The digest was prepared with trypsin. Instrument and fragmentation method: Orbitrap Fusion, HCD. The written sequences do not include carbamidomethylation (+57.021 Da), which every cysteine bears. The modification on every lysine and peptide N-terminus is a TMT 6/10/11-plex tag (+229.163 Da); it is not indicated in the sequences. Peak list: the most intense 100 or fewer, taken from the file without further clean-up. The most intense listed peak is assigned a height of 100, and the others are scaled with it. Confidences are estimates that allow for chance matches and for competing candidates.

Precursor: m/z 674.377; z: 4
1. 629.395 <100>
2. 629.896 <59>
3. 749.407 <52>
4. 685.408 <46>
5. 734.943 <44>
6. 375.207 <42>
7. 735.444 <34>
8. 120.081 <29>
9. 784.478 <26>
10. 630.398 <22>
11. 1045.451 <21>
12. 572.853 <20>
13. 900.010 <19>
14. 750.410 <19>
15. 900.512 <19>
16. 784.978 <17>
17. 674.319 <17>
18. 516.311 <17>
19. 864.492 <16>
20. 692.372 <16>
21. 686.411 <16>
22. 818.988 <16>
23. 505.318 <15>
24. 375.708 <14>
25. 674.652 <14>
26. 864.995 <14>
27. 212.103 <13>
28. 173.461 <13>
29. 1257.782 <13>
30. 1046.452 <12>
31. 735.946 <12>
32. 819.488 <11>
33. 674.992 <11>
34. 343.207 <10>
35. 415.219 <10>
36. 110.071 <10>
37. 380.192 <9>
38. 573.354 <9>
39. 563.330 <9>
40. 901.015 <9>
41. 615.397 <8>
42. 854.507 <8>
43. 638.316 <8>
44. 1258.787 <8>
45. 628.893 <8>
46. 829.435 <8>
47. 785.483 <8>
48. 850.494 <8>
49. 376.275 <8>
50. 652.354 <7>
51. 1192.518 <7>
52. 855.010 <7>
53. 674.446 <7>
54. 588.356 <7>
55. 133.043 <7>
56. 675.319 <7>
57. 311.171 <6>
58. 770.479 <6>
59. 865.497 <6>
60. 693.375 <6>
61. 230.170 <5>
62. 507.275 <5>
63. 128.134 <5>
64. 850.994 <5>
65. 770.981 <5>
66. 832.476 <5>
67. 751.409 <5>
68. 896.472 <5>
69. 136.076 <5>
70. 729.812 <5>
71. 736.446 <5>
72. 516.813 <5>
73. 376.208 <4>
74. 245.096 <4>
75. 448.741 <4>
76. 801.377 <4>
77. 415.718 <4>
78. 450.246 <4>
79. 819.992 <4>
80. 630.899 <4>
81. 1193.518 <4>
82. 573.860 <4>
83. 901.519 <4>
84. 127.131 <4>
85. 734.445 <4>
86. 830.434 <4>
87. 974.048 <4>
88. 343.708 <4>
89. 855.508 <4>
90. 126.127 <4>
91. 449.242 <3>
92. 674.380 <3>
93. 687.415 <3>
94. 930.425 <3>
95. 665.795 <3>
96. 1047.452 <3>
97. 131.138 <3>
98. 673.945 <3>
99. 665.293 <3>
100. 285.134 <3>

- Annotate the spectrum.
  F immonium (120.081) | tag reporter (126.127) | tag reporter (127.131) | tag reporter (128.134) | tag reporter (131.138) | C(cam) immonium (133.043) | int(PN) (212.103) | tag ion (230.170) | int(PM[Oxidation]) (245.096) | int(PNV) (311.171) | y4-CH4SO^2 (343.207) | y4-CH4SO^2+i (343.708) | y4^2 (375.207) | y4^2+i (375.708) | y4^2+2i (376.208) | y1 (376.275) | y5^2 (448.741) | y5^2+i (449.242) | y2 (505.318) | b5^2 (516.311) | b5^2+i (516.813) | b6^2 (572.853) | b6^2+i (573.354) | b6^2+2i (573.860) | y3-CH4SO (588.356) | b7^2 (629.395) | b7^2+i (629.896) | b7^2+2i (630.398) | b7^2+3i (630.899) | y3 (652.354) | precursor^4 (674.380) | y4-CH4SO (685.408) | y4-CH4SO+i (686.411) | y4-CH4SO+2i (687.415) | b9^2 (734.943) | b9^2+i (735.444) | b9^2+2i (735.946) | b9^2+3i (736.446) | y4 (749.407) | y4+i (750.410) | y4+2i (751.409) | b10^2 (784.478) | b10^2+i (784.978) | b10^2+2i (785.483) | y5-CH4SO (832.476) | b11^2 (864.492) | b11^2+i (864.995) | b11^2+2i (865.497) | y5 (896.472) | b12^2 (900.010) | b12^2+i (900.512) | b12^2+2i (901.015) | b12^2+3i (901.519) | b7 (1257.782) | b7+i (1258.787)

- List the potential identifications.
  DTIKDLLPNVCAFPM[Oxidation]EK, probability 99%

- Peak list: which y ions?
  y1, y2, y3, y4 and y5.

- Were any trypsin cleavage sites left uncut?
  Yes; the enzyme missed 1, after K4.

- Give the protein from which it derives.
  Kunitz-type protease inhibitor 3 (SPINT3, P49223), residues 26 to 42.